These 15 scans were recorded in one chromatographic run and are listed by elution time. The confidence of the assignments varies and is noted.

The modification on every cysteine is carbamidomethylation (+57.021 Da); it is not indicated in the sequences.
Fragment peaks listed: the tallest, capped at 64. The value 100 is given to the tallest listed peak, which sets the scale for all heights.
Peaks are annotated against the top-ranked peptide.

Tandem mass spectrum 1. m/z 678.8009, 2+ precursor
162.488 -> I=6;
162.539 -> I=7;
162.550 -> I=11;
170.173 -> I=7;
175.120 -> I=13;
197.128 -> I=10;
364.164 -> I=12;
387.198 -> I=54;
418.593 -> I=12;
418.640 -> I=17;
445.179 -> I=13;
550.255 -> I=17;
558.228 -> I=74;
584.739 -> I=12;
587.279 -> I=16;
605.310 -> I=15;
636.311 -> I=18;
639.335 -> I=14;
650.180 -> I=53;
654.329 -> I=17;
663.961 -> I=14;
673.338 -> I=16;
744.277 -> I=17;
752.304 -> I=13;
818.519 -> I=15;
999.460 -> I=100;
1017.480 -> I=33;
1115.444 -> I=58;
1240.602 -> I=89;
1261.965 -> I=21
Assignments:
175.120 y1+
364.164 PEH internal
387.198 y3+
445.179 y7++
558.228 y9++
605.310 b6+
654.329 y6-H3PO4+
752.304 y6+
1017.480 y9-H3PO4+
1115.444 y9+
ID: AAVPEHPST(+79.97)PDR
Certainty: 0.75
Competing matches: AAVPEHPS(+79.97)TPDR (prob. 0.15)
These differ only in where the modification sits.

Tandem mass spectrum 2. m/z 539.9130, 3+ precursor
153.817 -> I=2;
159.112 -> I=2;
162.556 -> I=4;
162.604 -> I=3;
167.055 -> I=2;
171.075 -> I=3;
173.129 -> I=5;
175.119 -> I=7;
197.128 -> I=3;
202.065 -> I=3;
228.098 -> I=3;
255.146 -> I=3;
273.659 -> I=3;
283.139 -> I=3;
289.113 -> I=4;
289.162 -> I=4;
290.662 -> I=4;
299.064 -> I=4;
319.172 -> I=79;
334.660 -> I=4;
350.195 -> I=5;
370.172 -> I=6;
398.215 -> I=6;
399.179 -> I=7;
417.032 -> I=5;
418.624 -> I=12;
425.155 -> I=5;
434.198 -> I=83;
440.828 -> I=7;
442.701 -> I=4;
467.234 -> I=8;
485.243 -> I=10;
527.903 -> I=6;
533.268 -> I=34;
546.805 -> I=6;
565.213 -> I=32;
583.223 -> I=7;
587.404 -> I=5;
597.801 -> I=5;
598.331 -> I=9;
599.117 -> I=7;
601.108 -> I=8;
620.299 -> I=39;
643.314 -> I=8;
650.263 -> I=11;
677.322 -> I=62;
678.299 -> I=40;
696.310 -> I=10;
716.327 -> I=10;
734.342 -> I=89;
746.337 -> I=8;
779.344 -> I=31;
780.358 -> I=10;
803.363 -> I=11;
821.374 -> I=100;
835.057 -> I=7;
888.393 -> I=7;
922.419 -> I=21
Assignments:
162.556 b2++
175.119 y1+
289.113 SGGS internal
319.172 y3+
350.195 b7-H3PO4++
398.215 b4-H3PO4+
399.179 b7++
425.155 b3+
434.198 y4+
442.701 b8++
485.243 b5-H3PO4+
533.268 y5+
565.213 b5-H2O+
583.223 b5+
598.331 b6-H3PO4+
620.299 y6+
677.322 y7+
678.299 b6-H2O+
696.310 b6+
716.327 y8-H2O+
734.342 y8+
779.344 b7-H2O+
803.363 y9-H2O+
821.374 y9+
922.419 y10+
ID: S(+79.97)RTASLTSGGSVDGSR
Certainty: 0.55
Competing matches: SRT(+79.97)ASLTSGGSVDGSR (prob. 0.45)
These differ only in where the modification sits.

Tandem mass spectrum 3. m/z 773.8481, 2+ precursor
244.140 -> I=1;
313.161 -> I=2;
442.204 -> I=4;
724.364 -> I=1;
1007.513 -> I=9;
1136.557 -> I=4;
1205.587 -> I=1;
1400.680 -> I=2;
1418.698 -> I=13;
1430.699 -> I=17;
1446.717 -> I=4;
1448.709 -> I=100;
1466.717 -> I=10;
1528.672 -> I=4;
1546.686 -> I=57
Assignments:
244.140 b2+
313.161 b3-H3PO4+
442.204 b4-H3PO4+
1007.513 y9+
1136.557 y10+
1205.587 y11-H3PO4+
1546.686 precursor+
ID: RSS(+79.97)EPSYSPISTR
Certainty: 0.85
Competing matches: nothing close
Theoretical neutral mass: 1545.6825 Da | Matched intensity: 34%

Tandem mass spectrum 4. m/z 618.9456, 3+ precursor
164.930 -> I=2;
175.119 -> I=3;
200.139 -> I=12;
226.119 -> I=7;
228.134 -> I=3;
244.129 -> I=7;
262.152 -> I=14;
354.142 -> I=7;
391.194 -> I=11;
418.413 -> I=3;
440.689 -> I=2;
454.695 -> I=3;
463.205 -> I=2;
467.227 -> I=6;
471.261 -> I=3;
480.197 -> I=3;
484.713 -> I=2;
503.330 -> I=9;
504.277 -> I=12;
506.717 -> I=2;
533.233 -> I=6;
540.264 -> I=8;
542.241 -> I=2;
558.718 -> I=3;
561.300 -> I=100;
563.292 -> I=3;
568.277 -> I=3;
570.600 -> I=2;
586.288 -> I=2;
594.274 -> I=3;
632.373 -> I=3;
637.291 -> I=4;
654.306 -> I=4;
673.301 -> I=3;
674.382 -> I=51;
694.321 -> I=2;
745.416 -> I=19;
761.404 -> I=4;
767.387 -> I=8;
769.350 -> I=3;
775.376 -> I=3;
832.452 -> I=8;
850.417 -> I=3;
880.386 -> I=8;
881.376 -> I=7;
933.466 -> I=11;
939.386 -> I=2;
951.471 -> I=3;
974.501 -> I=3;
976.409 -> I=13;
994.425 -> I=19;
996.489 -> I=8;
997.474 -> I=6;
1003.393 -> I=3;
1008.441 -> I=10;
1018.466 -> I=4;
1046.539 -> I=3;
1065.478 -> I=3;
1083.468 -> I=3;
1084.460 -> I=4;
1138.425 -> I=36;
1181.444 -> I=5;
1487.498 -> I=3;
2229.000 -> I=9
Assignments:
175.119 y1+
244.129 y4-NH3++
262.152 y2+
354.142 b3+
391.194 y3+
463.205 b9-H3PO4++
467.227 b4+
504.277 y4+
506.717 b10-H3PO4++
542.241 b11-H3PO4++
561.300 y5+
568.277 b5+
586.288 precursor-H3PO4+++
637.291 b6-H2O+
674.382 y6+
745.416 y7+
769.350 b7+
832.452 y8+
1083.468 b11-H3PO4+
1181.444 b11+
ID: SEHLTSNS(+79.97)SSALGLESR
Certainty: 0.65
Competing matches: SEHLTSNSS(+79.97)SALGLESR (prob. 0.30)
These differ only in where the modification sits.

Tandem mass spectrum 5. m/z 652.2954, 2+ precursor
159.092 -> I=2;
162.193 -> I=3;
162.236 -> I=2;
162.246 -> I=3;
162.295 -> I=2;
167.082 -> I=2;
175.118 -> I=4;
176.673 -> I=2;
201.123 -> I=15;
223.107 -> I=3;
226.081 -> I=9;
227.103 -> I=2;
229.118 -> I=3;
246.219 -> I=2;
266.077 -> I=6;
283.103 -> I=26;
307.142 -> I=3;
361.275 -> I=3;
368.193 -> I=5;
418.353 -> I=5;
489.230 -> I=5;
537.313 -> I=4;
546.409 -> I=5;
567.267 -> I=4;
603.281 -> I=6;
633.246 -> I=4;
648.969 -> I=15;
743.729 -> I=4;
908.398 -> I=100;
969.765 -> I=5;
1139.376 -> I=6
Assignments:
226.081 b2+
227.103 PE internal
266.077 b3-NH3+
283.103 b3+
567.267 y4+
908.398 y7+
ID: (-17.03)-QNGLPEDYQEK
Certainty: 0.80
Competing matches: nothing close

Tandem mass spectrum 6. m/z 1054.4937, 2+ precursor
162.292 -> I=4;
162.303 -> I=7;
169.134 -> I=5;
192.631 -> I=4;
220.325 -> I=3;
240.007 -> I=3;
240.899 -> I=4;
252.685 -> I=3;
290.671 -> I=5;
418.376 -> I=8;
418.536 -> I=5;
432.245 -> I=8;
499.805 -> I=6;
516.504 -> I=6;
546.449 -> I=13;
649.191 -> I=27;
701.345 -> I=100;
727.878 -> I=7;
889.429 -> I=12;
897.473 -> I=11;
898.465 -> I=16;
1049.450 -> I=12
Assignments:
432.245 y4+
701.345 y7+
897.473 y9+
ID: VTASPVTSGETT(+79.97)PVPGDGVEK
Certainty: 0.20
Competing matches: VTAS(+79.97)PVTSGETTPVPGDGVEK (prob. 0.15); VTASPVTS(+79.97)GETTPVPGDGVEK (prob. 0.05); VTASPVTSGET(+79.97)TPVPGDGVEK (prob. 0.05)
These differ only in where the modification sits.

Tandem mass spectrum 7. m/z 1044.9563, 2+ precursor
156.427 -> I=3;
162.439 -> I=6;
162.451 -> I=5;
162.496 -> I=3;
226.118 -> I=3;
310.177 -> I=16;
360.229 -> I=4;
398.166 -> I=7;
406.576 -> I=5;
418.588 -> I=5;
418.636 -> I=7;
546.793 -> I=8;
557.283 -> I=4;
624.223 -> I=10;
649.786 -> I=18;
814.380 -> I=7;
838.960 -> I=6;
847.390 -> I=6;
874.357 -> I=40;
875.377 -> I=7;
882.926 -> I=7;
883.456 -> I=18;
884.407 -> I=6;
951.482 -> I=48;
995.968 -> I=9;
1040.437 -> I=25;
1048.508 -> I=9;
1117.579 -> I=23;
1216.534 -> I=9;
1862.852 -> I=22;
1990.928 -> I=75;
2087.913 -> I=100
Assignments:
310.177 y2+
398.166 DPQG internal
624.223 b6+
874.357 b8+
882.926 y16-H3PO4++
951.482 y8+
995.968 precursor-H3PO4++
1040.437 b10-H3PO4+
1117.579 y10-H3PO4+
1862.852 y16+
ID: (-17.03)-QDPQGDIHPS(+79.97)PPGQYVYK
Certainty: 0.90
Competing matches: nothing close
Theoretical neutral mass: 2087.8990 Da | Matched intensity: 40%

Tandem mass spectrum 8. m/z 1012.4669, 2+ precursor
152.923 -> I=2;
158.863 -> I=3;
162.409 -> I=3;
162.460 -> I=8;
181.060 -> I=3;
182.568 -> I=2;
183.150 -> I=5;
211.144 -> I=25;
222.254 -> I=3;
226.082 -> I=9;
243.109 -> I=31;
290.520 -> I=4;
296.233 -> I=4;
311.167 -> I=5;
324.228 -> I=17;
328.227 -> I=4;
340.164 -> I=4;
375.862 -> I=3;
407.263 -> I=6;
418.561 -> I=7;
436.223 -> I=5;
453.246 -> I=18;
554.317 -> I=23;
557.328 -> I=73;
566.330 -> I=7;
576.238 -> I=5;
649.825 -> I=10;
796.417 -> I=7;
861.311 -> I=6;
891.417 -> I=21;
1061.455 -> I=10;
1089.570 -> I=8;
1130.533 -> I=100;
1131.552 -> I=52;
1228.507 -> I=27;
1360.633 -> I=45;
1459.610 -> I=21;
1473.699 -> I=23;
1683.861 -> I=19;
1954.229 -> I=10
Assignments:
183.150 PL-CO internal
211.144 PL internal
226.082 b2-NH3+
243.109 b2+
324.228 PLI internal
340.164 b3+
436.223 b4-NH3+
453.246 b4+
554.317 PLITE internal
557.328 y5+
566.330 b5+
796.417 b7+
891.417 y15++
1130.533 y10-H3PO4+
1228.507 y10+
1360.633 y12-H3PO4+
1473.699 y13-H3PO4+
1683.861 y15-H3PO4+
ID: NQPLITEPS(+79.97)YEDPALEK
Certainty: 0.90
Competing matches: nothing close
Theoretical neutral mass: 2022.9187 Da | Matched intensity: 72%

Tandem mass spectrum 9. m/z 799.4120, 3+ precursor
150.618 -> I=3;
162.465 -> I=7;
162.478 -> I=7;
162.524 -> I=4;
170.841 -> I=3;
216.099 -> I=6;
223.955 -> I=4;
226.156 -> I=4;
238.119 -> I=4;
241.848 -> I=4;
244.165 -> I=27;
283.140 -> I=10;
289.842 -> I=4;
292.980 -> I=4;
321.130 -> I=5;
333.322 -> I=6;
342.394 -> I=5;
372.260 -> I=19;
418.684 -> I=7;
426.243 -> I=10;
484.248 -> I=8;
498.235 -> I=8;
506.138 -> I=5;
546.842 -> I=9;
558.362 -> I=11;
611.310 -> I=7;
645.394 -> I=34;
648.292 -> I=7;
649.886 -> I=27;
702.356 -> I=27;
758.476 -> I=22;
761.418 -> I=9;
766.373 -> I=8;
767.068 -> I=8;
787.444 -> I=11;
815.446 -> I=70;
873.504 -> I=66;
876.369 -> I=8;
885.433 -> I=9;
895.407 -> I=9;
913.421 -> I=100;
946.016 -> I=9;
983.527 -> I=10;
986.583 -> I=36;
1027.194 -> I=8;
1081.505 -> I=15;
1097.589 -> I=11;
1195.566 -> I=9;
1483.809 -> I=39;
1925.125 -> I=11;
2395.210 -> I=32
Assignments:
216.099 SQ internal
226.156 y2-H2O+
244.165 y2+
283.140 PAN internal
372.260 y3+
426.243 b4-H3PO4+
558.362 y5+
611.310 PANSQL internal
645.394 y6+
702.356 b6-H3PO4+
758.476 y7+
815.446 b7-H3PO4+
873.504 y8+
895.407 b7-H2O+
913.421 b7+
983.527 b9-H3PO4+
986.583 y9+
1081.505 b9+
1195.566 b10+
1483.809 y14+
ID: SRLS(+79.97)FELPANSQLDLSSVKPK
Certainty: 0.70
Competing matches: S(+79.97)RLSFELPANSQLDLSSVKPK (prob. 0.25)
These differ only in where the modification sits.

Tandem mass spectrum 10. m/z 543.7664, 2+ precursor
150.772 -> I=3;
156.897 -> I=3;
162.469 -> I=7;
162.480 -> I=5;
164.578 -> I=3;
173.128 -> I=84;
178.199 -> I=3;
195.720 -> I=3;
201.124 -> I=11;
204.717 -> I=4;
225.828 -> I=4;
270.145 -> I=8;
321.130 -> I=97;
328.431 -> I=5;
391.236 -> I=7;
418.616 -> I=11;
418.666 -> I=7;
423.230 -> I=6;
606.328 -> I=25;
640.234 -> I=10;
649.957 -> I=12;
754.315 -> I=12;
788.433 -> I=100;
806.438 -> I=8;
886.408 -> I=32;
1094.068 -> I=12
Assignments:
173.128 a2+
201.124 b2+
270.145 b3-H3PO4+
391.236 y3+
606.328 y5+
788.433 y7-H3PO4+
886.408 y7+
ID: TVS(+79.97)LSQMLK
Certainty: 0.99
Competing matches: nothing close
Theoretical neutral mass: 1085.5192 Da | Matched intensity: 55%

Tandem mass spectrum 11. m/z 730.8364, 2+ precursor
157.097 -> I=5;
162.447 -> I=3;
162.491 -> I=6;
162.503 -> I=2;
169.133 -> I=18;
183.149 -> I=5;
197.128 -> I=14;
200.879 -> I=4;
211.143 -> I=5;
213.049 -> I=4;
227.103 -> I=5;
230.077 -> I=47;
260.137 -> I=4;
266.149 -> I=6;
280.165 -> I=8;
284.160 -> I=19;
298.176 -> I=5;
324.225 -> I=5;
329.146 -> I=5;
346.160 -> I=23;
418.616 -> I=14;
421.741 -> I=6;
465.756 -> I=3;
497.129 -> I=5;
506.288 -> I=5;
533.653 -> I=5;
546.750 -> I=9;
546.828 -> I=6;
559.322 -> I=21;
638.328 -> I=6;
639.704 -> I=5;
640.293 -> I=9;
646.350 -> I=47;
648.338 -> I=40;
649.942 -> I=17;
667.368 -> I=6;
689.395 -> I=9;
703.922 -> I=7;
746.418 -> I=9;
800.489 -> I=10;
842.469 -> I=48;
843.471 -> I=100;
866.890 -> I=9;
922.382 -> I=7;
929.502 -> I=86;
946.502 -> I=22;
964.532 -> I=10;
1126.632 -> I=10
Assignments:
213.049 b2-NH3+
230.077 b2+
329.146 b3+
346.160 y3+
640.293 y6-H3PO4+
922.382 y8+
ID: DNVPLLAT(+79.97)PNPET
Certainty: 0.90
Competing matches: nothing close
Theoretical neutral mass: 1459.6596 Da | Matched intensity: 13%

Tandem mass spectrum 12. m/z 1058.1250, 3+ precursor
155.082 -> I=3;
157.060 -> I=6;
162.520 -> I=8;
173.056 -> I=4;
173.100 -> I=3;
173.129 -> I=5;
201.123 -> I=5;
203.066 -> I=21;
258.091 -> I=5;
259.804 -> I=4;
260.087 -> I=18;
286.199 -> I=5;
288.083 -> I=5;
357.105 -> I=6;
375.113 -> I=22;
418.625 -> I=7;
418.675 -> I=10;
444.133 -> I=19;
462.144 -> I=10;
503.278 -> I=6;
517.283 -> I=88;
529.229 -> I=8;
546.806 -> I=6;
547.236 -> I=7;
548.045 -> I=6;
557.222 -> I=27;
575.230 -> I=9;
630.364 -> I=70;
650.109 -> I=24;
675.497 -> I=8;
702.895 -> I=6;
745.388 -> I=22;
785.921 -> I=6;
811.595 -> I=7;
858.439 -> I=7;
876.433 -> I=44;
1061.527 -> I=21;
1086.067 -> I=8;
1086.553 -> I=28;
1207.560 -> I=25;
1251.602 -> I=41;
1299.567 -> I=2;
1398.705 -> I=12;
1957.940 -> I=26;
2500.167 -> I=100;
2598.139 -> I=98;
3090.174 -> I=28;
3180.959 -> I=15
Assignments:
173.056 DG internal
173.129 SI-CO internal
201.123 SI internal
203.066 b2+
258.091 PC internal
260.087 b3+
288.083 DGD internal
357.105 b4-H2O+
375.113 b4+
444.133 b5-H2O+
462.144 b5+
517.283 y4+
547.236 a6+
557.222 b6-H2O+
575.230 b6+
630.364 y5+
745.388 y6+
876.433 y7+
1086.553 y9+
1299.567 y21++
1957.940 y17-H3PO4+
2500.167 y21-H3PO4+
2598.139 y21+
ID: SDGDSISYEYSSLKEEES(+79.97)PIMDLPCLK
Certainty: 0.80
Competing matches: nothing close

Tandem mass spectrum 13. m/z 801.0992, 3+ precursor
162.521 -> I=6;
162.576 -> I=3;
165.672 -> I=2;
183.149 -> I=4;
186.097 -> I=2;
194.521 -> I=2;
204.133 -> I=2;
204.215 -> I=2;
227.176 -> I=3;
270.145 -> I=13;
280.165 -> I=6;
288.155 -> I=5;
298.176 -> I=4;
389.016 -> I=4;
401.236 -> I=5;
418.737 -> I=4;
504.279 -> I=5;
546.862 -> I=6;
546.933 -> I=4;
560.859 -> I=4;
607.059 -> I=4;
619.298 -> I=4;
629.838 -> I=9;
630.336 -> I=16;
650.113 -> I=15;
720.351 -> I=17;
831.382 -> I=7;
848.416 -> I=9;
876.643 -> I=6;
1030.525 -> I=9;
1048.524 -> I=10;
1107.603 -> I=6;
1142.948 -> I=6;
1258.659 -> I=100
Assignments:
204.133 y2+
227.176 LL internal
270.145 b3-H2O+
280.165 SIP-H2O internal
288.155 b3+
298.176 SIP internal
401.236 b4+
504.279 y5+
619.298 y6+
629.838 y12++
720.351 y7+
831.382 y8-NH3+
848.416 y8+
1030.525 b10+
1048.524 y10+
1258.659 y12+
ID: SSLLLDTVNSIPLSIQTDATQGK
Certainty: 0.90
Competing matches: nothing close
Theoretical neutral mass: 2400.2748 Da | Matched intensity: 69%

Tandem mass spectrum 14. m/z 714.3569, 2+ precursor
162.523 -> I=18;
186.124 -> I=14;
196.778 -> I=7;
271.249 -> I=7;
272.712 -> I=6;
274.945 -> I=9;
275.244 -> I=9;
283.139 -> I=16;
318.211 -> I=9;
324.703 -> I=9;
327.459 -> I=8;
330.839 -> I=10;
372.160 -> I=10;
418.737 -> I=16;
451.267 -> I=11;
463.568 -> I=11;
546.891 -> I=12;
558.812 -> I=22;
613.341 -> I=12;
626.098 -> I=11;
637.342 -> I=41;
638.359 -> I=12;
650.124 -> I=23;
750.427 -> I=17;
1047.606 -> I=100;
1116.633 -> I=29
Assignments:
186.124 a2+
283.139 b3-H3PO4+
451.267 y3+
558.812 y9-H3PO4++
637.342 y4+
750.427 y5+
1047.606 y8+
1116.633 y9-H3PO4+
ID: NVS(+79.97)PSLIWLYR
Certainty: 0.99
Competing matches: nothing close
Theoretical neutral mass: 1426.7010 Da | Matched intensity: 56%

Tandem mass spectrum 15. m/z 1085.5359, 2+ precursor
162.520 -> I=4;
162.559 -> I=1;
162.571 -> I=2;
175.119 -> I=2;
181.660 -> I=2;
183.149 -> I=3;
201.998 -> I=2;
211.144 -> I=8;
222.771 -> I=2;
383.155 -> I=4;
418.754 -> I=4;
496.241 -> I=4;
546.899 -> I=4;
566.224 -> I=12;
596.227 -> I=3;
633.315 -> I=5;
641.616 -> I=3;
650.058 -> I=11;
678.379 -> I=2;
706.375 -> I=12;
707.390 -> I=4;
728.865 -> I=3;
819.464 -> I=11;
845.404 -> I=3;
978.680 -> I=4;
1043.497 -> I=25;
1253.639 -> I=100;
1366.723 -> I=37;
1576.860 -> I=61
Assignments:
175.119 y1+
183.149 PL-CO internal
211.144 PL internal
383.155 b4-H3PO4+
496.241 b5-H3PO4+
633.315 y5+
706.375 b7-H3PO4+
819.464 b8-H3PO4+
845.404 y7+
1043.497 y9+
1253.639 y11+
1366.723 y12+
1576.860 y14+
ID: TDS(+79.97)PLPILPLPTPDVETER
Certainty: 0.75
Competing matches: T(+79.97)DSPLPILPLPTPDVETER (prob. 0.15)
These differ only in where the modification sits.

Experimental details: The sample derives from Carassius carassius. The protein sample was treated with trypsin for digestion. Analysis was carried out on Q Exactive.